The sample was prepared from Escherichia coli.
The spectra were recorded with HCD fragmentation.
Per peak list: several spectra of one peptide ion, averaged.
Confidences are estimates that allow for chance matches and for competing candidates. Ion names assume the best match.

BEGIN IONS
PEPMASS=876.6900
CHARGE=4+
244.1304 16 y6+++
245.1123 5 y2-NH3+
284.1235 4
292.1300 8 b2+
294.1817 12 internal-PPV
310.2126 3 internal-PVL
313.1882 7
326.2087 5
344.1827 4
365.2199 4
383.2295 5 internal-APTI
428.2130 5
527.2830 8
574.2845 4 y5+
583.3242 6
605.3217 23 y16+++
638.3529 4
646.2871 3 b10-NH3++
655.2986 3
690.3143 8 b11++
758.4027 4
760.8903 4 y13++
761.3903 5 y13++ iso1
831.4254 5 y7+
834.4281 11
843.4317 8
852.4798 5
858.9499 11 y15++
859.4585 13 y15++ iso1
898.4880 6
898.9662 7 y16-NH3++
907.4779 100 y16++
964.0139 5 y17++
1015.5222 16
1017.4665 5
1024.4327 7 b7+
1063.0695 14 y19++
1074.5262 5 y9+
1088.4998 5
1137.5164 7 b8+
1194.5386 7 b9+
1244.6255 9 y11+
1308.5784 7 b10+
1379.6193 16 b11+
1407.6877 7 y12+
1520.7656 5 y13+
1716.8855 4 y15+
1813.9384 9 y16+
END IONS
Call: YQFWHDFLGNAPTIPPVLYGLNETRPSQDK - 99%
PTMs: none | Formula: C163H235N41O46 | Intensity explained: 75% | Bond coverage: 16 of 29 | Species: Escherichia coli | Residues whose order the peaks leave open: Y1-Q2, F3-F7, P12-T13, P16-V17, G20-L21, N22-E23, P26-K30